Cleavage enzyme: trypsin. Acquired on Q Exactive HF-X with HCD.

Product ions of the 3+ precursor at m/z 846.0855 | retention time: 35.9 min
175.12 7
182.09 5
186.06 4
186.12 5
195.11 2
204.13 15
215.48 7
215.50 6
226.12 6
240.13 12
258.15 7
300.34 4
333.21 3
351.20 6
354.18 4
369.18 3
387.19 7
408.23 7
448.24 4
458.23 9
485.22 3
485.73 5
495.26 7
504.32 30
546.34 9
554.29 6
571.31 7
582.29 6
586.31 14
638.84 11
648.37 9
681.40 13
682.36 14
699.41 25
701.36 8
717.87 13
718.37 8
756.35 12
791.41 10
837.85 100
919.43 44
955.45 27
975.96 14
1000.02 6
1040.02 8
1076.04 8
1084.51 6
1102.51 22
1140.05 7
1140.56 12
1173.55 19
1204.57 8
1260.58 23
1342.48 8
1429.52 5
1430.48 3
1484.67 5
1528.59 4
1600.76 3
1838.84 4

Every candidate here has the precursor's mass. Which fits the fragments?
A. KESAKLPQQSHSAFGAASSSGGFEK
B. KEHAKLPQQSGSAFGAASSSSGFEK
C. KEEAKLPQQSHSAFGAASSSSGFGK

C: KEEAKLPQQSHSAFGAASSSSGFGK. The matched b and y ions number 3 for A, 4 for B and 25 for C.

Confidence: 0.99
Interpreted peaks: y19++ 919.43; y11 955.45; b6 699.41; y14 1260.58; y12 1102.51; y13 1173.55; y2 204.13; b12++ 682.36; y20++ 975.96; b5 586.31; b6-H2O 681.40; b13++ 717.87; y23++ 13C 1140.56; y8 756.35; b2-H2O 240.13; b11++ 638.84; b14++ 791.41; b4 458.23; y24++ 1204.57; y21++ 1040.02; y23++ 1140.05; y5 495.26; b3 387.19; y4 408.23; b2 258.15; y6 582.29; int PQ 226.12; y12-H2O 1084.51; y3 351.20; y16 1484.67; y2-H2O 186.12; int PQQ 354.18; b3-H2O 369.18